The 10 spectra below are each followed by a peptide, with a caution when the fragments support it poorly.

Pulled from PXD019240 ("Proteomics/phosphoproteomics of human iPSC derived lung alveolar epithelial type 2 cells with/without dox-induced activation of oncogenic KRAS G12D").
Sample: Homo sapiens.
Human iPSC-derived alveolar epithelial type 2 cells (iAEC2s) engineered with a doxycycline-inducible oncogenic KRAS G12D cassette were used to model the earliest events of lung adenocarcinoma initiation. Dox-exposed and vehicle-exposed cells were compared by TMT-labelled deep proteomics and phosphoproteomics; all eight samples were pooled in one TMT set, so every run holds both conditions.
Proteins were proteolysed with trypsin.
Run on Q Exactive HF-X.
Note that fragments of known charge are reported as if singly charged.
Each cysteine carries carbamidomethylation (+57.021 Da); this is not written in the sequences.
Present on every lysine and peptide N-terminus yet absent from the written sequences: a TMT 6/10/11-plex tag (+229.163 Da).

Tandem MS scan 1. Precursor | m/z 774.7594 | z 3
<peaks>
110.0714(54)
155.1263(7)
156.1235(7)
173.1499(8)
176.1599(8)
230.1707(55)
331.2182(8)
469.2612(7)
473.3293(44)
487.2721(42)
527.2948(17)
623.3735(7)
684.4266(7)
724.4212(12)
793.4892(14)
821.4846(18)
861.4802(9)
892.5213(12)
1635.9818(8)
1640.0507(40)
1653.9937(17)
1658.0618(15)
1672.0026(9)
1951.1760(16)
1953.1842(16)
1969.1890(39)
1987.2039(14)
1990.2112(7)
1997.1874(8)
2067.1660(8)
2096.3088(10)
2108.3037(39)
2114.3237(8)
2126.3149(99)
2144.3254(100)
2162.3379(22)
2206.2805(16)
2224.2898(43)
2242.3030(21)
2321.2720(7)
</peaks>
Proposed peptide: TSS[+79.9663]PGQKTKS[+79.9663]PK, medium, 65%; else TS[+79.9663]SPGQKTKS[+79.9663]PK, very low, 10%; else TSS[+79.9663]PGQKT[+79.9663]KSPK, very low, 10%
Positional isomers that this scan does not fully resolve.
Ions assigned for the leading candidate: 230.1707 whole tag; 331.2182 b1; 473.3293 y2; 487.2721 b3-98; 1640.0507 y9-98

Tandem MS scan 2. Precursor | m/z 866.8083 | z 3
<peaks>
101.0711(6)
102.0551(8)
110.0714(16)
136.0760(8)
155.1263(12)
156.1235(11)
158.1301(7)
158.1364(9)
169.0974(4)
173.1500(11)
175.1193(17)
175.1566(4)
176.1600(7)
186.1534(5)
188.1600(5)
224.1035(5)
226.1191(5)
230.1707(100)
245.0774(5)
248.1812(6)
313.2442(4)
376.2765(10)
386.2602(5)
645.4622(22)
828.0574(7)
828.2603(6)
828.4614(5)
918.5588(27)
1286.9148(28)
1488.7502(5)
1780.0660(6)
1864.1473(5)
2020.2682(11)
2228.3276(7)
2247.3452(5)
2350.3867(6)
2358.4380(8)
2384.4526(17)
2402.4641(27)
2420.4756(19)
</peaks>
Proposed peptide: GLNS[+79.9663]SFETS[+79.9663]PKKVK, very low, 25%; else GLNSS[+79.9663]FETS[+79.9663]PKKVK, very low, 20%; else GLNS[+79.9663]S[+79.9663]FETSPKKVK, very low, 5%; else GLNSSFET[+79.9663]S[+79.9663]PKKVK, very low, 5%
Positional isomers that this scan does not fully resolve.
Ions assigned for the leading candidate: 102.0551 immonium E; 230.1707 whole tag; 376.2765 y1; 1286.9148 y5

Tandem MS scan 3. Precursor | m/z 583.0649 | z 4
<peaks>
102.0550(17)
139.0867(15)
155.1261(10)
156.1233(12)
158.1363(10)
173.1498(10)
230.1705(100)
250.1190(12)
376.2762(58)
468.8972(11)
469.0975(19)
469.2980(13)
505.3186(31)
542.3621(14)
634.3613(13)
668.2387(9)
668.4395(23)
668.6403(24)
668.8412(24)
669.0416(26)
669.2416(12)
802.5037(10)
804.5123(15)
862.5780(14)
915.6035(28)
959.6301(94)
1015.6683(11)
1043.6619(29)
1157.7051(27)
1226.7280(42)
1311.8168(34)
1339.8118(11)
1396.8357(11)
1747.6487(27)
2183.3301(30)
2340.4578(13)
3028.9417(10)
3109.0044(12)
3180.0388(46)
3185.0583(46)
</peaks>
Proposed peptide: SIQKQNS[+79.9663]LGSNEEK, medium, 70%; else SIQKQNSLGS[+79.9663]NEEK, very low, 25%
Positional isomers that this scan does not fully resolve.
Ions assigned for the leading candidate: 102.0550 immonium E; 230.1705 whole tag; 376.2762 y1; 505.3186 y2; 634.3613 y3; 915.6035 b4; 1015.6683 a5; 1043.6619 b5; 1157.7051 b6; 1226.7280 b7-98; 1339.8118 b8-98; 1396.8357 b9-98

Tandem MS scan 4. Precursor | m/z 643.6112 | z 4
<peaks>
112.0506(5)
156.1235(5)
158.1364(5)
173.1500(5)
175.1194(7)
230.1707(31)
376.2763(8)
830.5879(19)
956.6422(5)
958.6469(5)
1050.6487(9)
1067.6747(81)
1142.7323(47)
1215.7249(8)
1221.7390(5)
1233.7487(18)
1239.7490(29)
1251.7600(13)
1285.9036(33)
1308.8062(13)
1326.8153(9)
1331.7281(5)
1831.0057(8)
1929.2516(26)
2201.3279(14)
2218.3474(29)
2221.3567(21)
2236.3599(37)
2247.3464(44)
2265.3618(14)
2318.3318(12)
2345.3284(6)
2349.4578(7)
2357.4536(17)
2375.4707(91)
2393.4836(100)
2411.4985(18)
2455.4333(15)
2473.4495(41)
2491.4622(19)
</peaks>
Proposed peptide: GRPSKT[+79.9663]PS[+79.9663]PSQPKK, medium, 80%; else GRPS[+79.9663]KTPS[+79.9663]PSQPKK, very low, 5%
Positional isomers that this scan does not fully resolve.
Ions assigned for the leading candidate: 230.1707 whole tag; 376.2763 y1; 830.5879 y3; 958.6469 y4; 1067.6747 b6-98; 1142.7323 y6; 1308.8062 y8-98; 1331.7281 b8-98

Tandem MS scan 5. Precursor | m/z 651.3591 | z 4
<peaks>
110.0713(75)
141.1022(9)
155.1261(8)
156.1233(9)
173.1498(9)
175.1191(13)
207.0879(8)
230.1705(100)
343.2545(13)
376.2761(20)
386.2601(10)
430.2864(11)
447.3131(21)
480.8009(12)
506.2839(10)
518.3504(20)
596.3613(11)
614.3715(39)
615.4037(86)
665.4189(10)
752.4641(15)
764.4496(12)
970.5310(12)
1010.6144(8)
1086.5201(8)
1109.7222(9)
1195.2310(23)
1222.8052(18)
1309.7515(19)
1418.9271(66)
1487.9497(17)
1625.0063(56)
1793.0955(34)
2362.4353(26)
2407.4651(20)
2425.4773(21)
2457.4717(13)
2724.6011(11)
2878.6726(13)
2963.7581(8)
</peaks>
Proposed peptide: LSTT[+79.9663]PAHS[+79.9663]PVLKHPAAK, medium, 80%; else LST[+79.9663]TPAHS[+79.9663]PVLKHPAAK, very low, 15%
Positional isomers that this scan does not fully resolve.
Ions assigned for the leading candidate: 110.0713 immonium H; 230.1705 whole tag; 343.2545 b1; 376.2761 y1; 430.2864 b2; 447.3131 y2; 518.3504 y3; 614.3715 b4-98; 615.4037 y4; 752.4641 y5; 1086.5201 b8-98; 1109.7222 y6; 1222.8052 y7; 1418.9271 y9; 1487.9497 y10-98; 1625.0063 y11-98; 1793.0955 y13-98

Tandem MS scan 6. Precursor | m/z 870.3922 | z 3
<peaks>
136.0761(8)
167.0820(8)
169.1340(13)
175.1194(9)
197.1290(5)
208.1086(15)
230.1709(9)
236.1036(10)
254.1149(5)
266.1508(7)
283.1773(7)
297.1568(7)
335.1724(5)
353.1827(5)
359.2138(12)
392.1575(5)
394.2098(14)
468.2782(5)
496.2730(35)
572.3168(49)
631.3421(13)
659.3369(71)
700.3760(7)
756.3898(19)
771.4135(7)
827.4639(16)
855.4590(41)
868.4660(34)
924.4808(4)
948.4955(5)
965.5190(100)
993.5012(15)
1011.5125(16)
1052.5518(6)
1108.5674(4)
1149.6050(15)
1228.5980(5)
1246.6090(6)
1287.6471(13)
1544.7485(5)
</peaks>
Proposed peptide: EHYPVSS[+79.9663]PSS[+79.9663]PSPPAQPGGVSR, low, 60%; else EHYPVSSPS[+79.9663]S[+79.9663]PSPPAQPGGVSR, very low, 15%; else EHYPVSS[+79.9663]PS[+79.9663]SPSPPAQPGGVSR, very low, 10%; else EHYPVS[+79.9663]SPSS[+79.9663]PSPPAQPGGVSR, very low, 10%
Positional isomers that this scan does not fully resolve.
Ions assigned for the leading candidate: 136.0761 immonium Y; 169.1340 int. PV-28; 175.1194 y1; 197.1290 int. PV; 230.1709 whole tag; 266.1508 int. PPA; 297.1568 int. PAQ; 353.1827 int. SPPA; 359.2138 b1; 394.2098 int. PPAQ; 468.2782 a2; 496.2730 b2; 572.3168 y6; 631.3421 a3; 659.3369 b3; 700.3760 y7; 756.3898 b4; 771.4135 y8; 827.4639 a5; 855.4590 b5; 868.4660 y9; 924.4808 b6-18; 948.4955 y10-17; 965.5190 y10; 1011.5125 b7-98; 1052.5518 y11; 1108.5674 b8-98; 1149.6050 y12

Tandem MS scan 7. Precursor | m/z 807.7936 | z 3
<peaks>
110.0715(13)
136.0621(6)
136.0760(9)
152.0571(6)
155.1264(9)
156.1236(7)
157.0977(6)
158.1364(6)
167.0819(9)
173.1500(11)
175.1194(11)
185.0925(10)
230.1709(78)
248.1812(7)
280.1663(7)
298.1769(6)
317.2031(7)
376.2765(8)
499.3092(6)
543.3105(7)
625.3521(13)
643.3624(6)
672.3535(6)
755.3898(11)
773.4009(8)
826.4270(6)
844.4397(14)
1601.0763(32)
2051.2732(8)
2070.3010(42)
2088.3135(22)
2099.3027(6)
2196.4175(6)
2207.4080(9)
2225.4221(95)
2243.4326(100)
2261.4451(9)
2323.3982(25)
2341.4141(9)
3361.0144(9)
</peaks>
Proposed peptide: SLSGS[+79.9663]PLKVKNS[+79.9663]K, low, 40%; else SLS[+79.9663]GSPLKVKNS[+79.9663]K, very low, 35%; else SLS[+79.9663]GS[+79.9663]PLKVKNSK, very low, 15%
Positional isomers that this scan does not fully resolve.
Ions assigned for the leading candidate: 230.1709 whole tag; 317.2031 b1; 376.2765 y1; 499.3092 b3-18; 643.3624 b5-98

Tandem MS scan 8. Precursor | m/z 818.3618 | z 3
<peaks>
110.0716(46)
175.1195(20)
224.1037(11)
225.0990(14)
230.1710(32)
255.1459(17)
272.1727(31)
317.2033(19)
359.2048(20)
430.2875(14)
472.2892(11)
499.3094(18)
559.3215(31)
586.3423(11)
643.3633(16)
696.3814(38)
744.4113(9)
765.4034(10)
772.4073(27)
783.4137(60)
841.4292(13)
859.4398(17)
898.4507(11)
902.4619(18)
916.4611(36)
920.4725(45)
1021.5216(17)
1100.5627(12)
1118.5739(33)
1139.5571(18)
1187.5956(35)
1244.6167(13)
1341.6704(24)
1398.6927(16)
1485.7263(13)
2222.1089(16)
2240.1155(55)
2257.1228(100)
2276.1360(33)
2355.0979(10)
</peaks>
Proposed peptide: SLS[+79.9663]SGESGPGS[+79.9663]PTHSHSLSPR, medium, 75%; else SLSS[+79.9663]GESGPGS[+79.9663]PTHSHSLSPR, very low, 25%
Positional isomers that this scan does not fully resolve.
Ions assigned for the leading candidate: 110.0716 immonium H; 175.1195 y1; 225.0990 int. HS; 230.1710 whole tag; 255.1459 y2-17; 272.1727 y2; 317.2033 b1; 359.2048 y3; 430.2875 b2; 472.2892 y4; 499.3094 b3-98; 559.3215 y5; 586.3423 b4-98; 643.3633 b5-98; 696.3814 y6; 765.4034 y7-18; 772.4073 b6-98; 783.4137 y7; 859.4398 b7-98; 902.4619 y8-18; 916.4611 b8-98; 920.4725 y8; 1021.5216 y9; 1100.5627 y10-18; 1118.5739 y10; 1187.5956 y11-98; 1244.6167 y12-98; 1341.6704 y13-98; 1398.6927 y14-98; 1485.7263 y15-98

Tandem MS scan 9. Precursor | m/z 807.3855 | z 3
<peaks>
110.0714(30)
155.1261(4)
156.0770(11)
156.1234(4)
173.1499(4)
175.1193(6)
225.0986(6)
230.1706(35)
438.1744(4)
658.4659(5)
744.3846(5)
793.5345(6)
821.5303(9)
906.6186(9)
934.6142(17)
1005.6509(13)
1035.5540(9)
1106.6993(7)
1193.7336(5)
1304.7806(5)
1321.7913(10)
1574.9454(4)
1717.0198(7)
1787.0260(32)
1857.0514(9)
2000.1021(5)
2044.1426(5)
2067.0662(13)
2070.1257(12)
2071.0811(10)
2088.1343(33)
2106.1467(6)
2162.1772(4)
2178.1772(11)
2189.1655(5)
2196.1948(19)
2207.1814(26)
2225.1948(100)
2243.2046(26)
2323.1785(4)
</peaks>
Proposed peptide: AKYLATSQPRPDS[+79.9663]SGS[+79.9663]H, low, 45%; else AKYLATSQPRPDSS[+79.9663]GS[+79.9663]H, very low, 35%; else AKYLATSQPRPDS[+79.9663]S[+79.9663]GSH, very low, 15%
Positional isomers that this scan does not fully resolve.
Ions assigned for the leading candidate: 110.0714 immonium H; 156.0770 y1; 225.0986 y2-98; 230.1706 whole tag; 658.4659 b2; 793.5345 a3; 821.5303 b3; 906.6186 a4; 934.6142 b4; 1005.6509 b5; 1106.6993 b6; 1193.7336 b7; 1321.7913 b8; 1574.9454 b10; 1787.0260 b12; 2000.1021 b15-98

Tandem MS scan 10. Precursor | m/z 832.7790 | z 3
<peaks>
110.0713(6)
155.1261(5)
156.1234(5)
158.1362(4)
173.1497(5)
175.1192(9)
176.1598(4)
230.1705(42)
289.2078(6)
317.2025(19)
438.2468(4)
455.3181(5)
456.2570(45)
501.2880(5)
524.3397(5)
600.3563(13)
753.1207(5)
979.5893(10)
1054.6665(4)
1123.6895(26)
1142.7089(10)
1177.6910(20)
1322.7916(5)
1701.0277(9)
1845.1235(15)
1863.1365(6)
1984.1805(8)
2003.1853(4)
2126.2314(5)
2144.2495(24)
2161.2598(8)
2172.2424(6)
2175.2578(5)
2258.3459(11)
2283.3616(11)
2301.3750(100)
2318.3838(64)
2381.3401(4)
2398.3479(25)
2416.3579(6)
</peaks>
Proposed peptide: SPSVPKS[+79.9663]PTPKS[+79.9663]PPSR, fairly high, 95%
Order not fixed by the main ion series: P2-S3, P5-K6, S7-S12, P13-S15
Ions assigned: 175.1192 y1; 230.1705 whole tag; 289.2078 a1; 317.2025 b1; 438.2468 y4-18; 456.2570 y4; 501.2880 b3; 600.3563 b4; 979.5893 y7-98; 1054.6665 b6; 1123.6895 b7-98; 1177.6910 y9-98